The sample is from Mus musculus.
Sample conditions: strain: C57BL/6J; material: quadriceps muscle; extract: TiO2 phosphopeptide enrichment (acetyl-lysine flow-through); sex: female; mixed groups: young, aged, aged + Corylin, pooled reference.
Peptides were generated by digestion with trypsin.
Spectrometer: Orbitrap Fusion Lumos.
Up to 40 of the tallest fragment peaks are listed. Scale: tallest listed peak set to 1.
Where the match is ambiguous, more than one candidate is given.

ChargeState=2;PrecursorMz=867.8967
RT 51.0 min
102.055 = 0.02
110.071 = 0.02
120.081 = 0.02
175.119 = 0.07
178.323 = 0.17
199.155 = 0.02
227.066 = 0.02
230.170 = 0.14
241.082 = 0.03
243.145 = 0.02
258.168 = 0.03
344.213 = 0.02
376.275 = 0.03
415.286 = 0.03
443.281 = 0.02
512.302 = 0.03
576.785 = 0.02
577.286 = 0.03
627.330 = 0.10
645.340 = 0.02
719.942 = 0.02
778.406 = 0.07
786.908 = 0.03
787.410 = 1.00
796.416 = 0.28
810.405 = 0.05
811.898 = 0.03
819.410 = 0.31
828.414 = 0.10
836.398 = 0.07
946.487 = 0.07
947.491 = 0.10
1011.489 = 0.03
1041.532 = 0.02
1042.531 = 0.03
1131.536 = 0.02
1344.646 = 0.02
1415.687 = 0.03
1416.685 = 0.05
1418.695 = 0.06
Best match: [+229.1629]-GGVSDHS[+79.9663]AFM[+15.9949]FVR - likely / [+229.1629]-GGVS[+79.9663]DHSAFM[+15.9949]FVR - unlikely
Taxon: Mus musculus
Neutral mass: 1733.779 Da
Peaks accounted for (best match):
110.071  immonium H
120.081  immonium F
175.119  y1
230.170  cleaved tag
344.213  b2
415.286  a3
443.281  b3
512.302  b4-H2O
627.330  b5-H2O
645.340  b5